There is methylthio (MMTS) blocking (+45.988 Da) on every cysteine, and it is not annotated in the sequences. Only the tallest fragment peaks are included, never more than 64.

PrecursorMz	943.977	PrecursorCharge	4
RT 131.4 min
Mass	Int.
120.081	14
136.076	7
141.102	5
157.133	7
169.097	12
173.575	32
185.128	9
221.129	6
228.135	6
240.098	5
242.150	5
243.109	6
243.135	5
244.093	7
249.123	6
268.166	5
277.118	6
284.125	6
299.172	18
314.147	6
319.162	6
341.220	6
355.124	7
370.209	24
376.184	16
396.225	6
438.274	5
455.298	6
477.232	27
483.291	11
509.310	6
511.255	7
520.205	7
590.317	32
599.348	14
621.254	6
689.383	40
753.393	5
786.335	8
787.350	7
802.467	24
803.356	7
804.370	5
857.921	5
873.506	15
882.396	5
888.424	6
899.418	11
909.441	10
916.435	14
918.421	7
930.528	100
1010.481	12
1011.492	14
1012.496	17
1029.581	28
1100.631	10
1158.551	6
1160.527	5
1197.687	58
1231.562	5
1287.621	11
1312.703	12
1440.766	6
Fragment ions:
319.162	y3
376.184	y4
477.232	y5
590.317	y6
689.383	y7
802.467	y8
873.506	y9
930.528	y10
1100.631	y12
1197.687	y13
599.348	y13++
1312.703	y14
1440.766	y15
185.128	b2
299.172	b3
370.209	b4
483.291	b5
803.356	b8
916.435	b9
1287.621	b12
786.335	b8-NH3
899.418	b9-NH3
1012.496	b10-NH3
157.133	a2
455.298	a5
141.102	internal PA-CO
169.097	internal PA
221.129	internal TF-CO
228.135	internal LN
242.150	internal GAI
243.109	internal NQ
243.135	internal IE
244.093	internal QD
249.123	internal TF
268.166	internal PAV
277.118	internal FE
284.125	internal DPA
314.147	internal NQA
341.220	internal VGAI
396.225	internal PAVGA
509.310	internal PAVGAI
520.205	internal FEQD
120.081	imm(F)
What it could be: {"ALNALCNGLIEELNQALETFEQDPAVGAIVLTGGDK": "near certain, 99%"}
Mods: only the fixed ones | Monoisotopic mass: 3771.8699 Da | Matched intensity: 77% | Bond coverage: 19 of 35 | Residues whose order the peaks leave open: A1-L2, C6-G8, I10-E12, L13-E21, A25-V26, G34-K36

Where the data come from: Biological source: Mus musculus. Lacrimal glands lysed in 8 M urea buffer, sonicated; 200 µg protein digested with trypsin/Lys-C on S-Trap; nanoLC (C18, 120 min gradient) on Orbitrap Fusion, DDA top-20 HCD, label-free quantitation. Recorded for this sample: material: lacrimal gland; strain: NOR/LtJ (NOD-derived); health: Sjögren's disease model (dry eye); time: 38 weeks of age; extract: urea lysate, S-Trap tryptic digest. Protein cleavage by trypsin. Fragmentation by HCD; spectra measured on Orbitrap Fusion ETD.